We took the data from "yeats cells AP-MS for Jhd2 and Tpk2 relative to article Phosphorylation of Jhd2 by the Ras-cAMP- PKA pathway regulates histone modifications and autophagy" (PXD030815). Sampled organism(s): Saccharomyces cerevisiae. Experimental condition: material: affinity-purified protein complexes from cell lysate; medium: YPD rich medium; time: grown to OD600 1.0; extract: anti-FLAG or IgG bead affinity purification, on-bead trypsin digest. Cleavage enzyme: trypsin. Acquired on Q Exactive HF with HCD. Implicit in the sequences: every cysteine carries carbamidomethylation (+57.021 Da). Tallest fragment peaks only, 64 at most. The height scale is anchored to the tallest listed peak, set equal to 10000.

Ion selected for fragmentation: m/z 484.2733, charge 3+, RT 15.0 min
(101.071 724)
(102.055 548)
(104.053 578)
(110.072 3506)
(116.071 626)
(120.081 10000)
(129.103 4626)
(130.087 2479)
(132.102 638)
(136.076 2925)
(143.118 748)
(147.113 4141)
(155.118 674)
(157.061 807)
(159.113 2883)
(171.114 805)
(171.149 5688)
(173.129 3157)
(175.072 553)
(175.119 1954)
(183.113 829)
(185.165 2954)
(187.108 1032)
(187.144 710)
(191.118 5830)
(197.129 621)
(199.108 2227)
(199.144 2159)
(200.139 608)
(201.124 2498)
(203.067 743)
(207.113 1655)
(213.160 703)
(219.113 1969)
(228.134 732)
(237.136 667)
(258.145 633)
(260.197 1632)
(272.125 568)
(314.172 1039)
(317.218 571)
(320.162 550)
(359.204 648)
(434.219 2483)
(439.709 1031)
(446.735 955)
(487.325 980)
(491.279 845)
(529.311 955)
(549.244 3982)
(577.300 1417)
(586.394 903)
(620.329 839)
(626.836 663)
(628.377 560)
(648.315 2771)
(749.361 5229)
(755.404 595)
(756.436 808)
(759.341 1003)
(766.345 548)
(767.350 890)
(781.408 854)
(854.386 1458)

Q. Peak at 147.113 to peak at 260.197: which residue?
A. Observed difference: 113.084. Matching residue: leucine or isoleucine (L/I). Residue mass: 113.084.

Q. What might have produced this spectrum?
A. VVVGDSNGHVGLGIK [0.99]

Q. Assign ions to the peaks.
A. 110.07 immonium H, 129.10 y1-H2O, 130.09 y1-NH3, 147.11 y1, 159.11 y3(2+), 171.15 a2, 199.14 b2, 228.13 internal-GLG, 260.20 y2, 272.13 internal-VGD, 317.22 y3, 487.33 y5, 491.28 y10(2+), 577.30 y12(2+), 586.39 y6, 626.84 y13(2+)

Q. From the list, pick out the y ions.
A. y1, y2, y3, y5, y6, y10, y12 and y13.